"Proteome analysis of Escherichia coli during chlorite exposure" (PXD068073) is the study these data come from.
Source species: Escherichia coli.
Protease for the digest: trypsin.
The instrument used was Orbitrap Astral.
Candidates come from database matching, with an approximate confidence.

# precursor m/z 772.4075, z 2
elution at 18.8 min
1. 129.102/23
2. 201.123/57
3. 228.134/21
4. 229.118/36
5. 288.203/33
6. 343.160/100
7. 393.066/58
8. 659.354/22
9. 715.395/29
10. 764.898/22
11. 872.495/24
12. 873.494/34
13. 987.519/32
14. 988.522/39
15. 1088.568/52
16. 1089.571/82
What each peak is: y2 +IR (288.203), y7 (872.495), y8 +D (987.519), y9 +T (1088.568), b2 +DL (229.118), b3 +N (343.160), a2 (201.123), int(LN) (228.134), y8 iso1 (988.522)
Leading candidate: DLNLTDAQKQQ[+0.9840]IR (prob. 45%); else DLNLTDAQKQ[+0.9840]QIR (prob. 25%); else DLNLTDAQ[+0.9840]KQQIR (prob. 25%)
Localization is not certain.
Precursor neutral mass: 1542.800 Da